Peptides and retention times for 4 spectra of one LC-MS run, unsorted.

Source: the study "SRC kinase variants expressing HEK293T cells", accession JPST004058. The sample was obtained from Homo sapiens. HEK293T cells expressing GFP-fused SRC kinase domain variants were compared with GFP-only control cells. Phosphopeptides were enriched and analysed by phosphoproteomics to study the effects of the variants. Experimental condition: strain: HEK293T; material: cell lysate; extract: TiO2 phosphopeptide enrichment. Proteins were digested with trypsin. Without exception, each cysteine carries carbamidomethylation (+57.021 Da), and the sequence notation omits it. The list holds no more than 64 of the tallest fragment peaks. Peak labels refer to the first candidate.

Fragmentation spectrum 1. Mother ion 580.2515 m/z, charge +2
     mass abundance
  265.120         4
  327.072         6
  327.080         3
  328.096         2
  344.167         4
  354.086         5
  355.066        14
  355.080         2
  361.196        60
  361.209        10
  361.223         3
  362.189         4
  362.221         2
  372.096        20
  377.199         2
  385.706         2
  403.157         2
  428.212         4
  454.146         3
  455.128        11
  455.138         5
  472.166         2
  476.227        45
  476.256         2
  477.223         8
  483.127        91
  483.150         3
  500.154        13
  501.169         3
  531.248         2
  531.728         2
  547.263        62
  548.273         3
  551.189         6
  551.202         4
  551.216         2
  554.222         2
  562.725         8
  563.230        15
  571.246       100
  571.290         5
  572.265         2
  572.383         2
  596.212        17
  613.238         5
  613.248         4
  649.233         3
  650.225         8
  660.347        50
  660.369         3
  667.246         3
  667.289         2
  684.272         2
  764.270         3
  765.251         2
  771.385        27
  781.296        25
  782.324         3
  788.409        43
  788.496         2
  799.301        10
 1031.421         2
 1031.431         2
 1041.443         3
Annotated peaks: 344.167 (y2-NH3), 354.086 (b2-H2O), 355.066 (b2-NH3), 361.196 (y2), 372.096 (b2), 385.706 (y6-H2O++), 428.212 (QLAD internal), 476.227 (y3), 483.127 (b3-NH3), 500.154 (b3), 547.263 (y4), 571.246 (parent-H2O++), 596.212 (b4-NH3), 613.238 (b4), 660.347 (y5), 667.246 (b5-NH3), 684.272 (b5), 771.385 (y6-NH3), 781.296 (b6-H2O), 788.409 (y6), 799.301 (b6), 1031.431 (y7)
Call: QY(ph)QLADWR, probability 0.99
RT (min): 29.9

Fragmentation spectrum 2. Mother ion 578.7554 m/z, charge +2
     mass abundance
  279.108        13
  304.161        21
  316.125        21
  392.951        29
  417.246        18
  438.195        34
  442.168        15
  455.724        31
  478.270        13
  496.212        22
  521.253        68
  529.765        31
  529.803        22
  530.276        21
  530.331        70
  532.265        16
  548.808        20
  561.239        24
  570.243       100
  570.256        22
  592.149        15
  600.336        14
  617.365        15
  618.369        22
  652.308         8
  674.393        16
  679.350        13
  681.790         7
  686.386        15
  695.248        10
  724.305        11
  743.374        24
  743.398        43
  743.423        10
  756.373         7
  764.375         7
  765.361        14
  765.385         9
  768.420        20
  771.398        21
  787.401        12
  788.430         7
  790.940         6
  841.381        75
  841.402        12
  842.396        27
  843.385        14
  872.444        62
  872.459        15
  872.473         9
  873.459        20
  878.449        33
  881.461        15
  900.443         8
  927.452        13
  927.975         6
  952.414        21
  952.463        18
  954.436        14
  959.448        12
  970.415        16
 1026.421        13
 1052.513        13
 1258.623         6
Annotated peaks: 304.161 (y2), 316.125 (b2), 417.246 (y3), 442.168 (b4-H3PO4), 529.765 (parent-H3PO4++), 530.331 (y4), 570.243 (parent-NH3++), 600.336 (y5-NH3), 617.365 (y5), 674.393 (y6), 743.398 (y7-H3PO4), 841.381 (y7), 872.444 (y8-H3PO4), 952.414 (y8-H2O), 970.415 (y8)
Call: WES(ph)GSLLER, probability 0.99
RT (min): 33.6

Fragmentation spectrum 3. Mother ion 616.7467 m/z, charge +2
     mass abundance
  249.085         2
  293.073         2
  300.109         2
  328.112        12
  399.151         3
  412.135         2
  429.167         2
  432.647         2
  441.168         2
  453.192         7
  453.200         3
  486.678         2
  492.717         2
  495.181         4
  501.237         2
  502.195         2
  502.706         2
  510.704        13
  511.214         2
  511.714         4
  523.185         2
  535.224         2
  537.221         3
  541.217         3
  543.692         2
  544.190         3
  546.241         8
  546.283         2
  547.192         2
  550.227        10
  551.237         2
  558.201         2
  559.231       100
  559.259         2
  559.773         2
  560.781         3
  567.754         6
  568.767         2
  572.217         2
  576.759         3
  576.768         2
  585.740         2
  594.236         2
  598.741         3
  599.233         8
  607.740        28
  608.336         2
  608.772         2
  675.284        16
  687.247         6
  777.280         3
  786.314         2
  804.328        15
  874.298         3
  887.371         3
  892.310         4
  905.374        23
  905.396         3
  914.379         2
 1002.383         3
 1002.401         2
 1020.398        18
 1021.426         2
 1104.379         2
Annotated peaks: 328.112 (b3), 429.167 (b4), 453.192 (y6++), 502.195 (y7-NH3++), 510.704 (y7++), 543.692 (b8++), 544.190 (b8++ isotope), 546.241 (y3), 550.227 (y8-H2O++), 558.201 (b5), 559.231 (y8++), 567.754 (parent-H3PO4++), 572.217 (PDTEE internal), 607.740 (parent-H2O++), 675.284 (y4), 687.247 (b6), 786.314 (y5-H2O), 804.328 (y5), 887.371 (y6-H2O), 905.374 (y6), 1002.401 (y7-H2O), 1020.398 (y7)
Call: DPDTEEY(ph)RK, probability 0.99
RT (min): 8.3

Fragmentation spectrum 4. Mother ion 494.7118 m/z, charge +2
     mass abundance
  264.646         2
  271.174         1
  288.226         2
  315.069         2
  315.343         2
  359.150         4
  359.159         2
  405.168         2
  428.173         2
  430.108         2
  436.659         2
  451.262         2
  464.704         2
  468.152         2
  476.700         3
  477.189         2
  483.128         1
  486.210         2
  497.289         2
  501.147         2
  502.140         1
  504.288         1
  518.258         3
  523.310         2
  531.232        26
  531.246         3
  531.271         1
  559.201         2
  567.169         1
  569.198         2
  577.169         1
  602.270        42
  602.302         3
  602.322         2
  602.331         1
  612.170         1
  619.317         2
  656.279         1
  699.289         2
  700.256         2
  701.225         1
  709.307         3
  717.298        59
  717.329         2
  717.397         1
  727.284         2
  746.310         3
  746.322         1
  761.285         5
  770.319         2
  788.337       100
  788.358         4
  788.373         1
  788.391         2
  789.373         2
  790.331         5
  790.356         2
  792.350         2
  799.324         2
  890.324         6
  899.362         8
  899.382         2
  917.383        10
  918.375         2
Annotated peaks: 271.174 (y2-NH3), 359.150 (y5++), 531.232 (y3), 602.270 (y4), 699.289 (y5-H2O), 701.225 (b6), 717.298 (y5), 770.319 (y6-H2O), 788.337 (y6), 899.362 (y7-H2O), 917.383 (y7)
Call: AEADAY(ph)IR, probability 0.99
RT (min): 17.5